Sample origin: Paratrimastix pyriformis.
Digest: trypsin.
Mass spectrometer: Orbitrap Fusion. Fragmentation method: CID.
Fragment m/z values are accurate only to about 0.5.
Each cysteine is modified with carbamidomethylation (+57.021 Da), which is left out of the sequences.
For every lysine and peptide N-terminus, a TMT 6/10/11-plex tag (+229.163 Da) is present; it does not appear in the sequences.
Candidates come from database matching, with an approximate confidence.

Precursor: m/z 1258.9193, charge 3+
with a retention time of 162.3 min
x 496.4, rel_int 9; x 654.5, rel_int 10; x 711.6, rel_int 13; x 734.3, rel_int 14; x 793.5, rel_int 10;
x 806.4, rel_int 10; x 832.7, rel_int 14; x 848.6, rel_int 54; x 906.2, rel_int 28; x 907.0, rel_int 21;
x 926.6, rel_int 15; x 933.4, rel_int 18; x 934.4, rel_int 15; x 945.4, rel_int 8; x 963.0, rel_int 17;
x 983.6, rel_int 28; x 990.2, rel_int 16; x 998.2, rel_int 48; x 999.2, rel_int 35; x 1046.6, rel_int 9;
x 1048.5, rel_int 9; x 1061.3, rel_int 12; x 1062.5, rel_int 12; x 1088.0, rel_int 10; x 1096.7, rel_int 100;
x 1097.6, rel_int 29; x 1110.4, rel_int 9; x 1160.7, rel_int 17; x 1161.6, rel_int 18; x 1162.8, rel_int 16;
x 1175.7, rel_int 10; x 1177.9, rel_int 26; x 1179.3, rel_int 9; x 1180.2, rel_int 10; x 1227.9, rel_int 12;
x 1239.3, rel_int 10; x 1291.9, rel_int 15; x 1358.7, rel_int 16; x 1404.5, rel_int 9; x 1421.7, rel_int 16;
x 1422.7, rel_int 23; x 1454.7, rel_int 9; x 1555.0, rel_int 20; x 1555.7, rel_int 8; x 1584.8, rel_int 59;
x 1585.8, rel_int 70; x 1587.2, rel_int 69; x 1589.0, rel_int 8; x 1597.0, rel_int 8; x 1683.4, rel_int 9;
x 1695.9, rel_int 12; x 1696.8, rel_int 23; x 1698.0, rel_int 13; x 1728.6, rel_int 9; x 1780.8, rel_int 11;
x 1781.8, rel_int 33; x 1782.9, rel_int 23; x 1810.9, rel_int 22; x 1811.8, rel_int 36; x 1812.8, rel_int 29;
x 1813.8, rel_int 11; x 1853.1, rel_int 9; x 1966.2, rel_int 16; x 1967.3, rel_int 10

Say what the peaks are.
y7 = 945.4, y8 +T = 1046.6, y9 +N = 1160.7, y11 +YM = 1454.7, y14 +PSG = 1695.9, y14 2+ = 848.6, y15 +D = 1810.9, y15 2+ = 906.2, y17 2+ +AI = 998.2, y20 2+ +YPV = 1177.9, y28 2+ = 1585.8, b4 = 734.3, b9 = 1175.7, b11 2+ +MD = 711.6, b12 +Y = 1584.8, b14 +PV = 1780.8, b15 2+ +A = 926.6, y10 or y22-H2O 2+ = 1291.9, b11 or y25 2+ = 1421.7

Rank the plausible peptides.
EFVEAQGANMDYPVAIDPSGYMNTNYFQAFR
Posterior probability: 0.99
Other possibilities: none